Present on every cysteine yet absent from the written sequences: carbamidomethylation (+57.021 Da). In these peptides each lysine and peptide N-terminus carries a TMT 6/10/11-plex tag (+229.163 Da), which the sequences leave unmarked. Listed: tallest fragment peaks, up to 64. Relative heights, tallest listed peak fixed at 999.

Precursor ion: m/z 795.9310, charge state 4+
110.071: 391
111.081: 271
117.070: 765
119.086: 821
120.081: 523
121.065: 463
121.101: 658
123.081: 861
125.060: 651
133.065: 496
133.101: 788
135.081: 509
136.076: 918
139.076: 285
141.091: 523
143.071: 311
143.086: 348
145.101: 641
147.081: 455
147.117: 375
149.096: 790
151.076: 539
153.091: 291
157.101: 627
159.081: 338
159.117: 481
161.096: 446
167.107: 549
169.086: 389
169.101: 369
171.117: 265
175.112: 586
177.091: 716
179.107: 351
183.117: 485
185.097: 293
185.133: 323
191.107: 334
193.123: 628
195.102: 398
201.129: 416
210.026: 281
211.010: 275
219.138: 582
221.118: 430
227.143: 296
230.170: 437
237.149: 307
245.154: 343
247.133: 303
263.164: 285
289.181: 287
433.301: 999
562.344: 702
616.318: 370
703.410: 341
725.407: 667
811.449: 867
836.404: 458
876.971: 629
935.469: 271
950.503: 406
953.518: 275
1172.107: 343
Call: AAEDYGVIKTDMFQTVDLYEGK
Estimated confidence: confident, 99%
Other possibilities: none close
Molecular formula: C135[13C]12H229N28[15N]3O44S; Calculated monoisotopic mass: 3179.6669 Da; Precursor mass error: +8.8 ppm; Intensity explained: 27%; Bonds covered: 12 of 21; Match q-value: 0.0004; Organism: Mus musculus
Fragment assignments: y2 433.301 | imm. Y 136.076 | b11²⁺ 811.449 | y3 562.344 | y4 725.407 | b12²⁺ 876.971 | imm. F 120.081 | b6 836.404 | cleaved tag 230.170 | b13²⁺ 950.503 | b4 616.318 | b17²⁺ 1172.107 | b9²⁺ 703.410 | y6 953.518 | b7 935.469

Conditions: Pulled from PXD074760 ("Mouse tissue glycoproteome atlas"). The sample comes from Mus musculus. Experimental condition: strain: C57BL/6N; material: small intestine; extract: glycopeptide enriched (ZIC-HILIC); sex: 5 male and 5 female mice plus pooled reference in one TMT set. Protein digestion was performed with trypsin. Instrument = Orbitrap Exploris 240; fragmentation = HCD.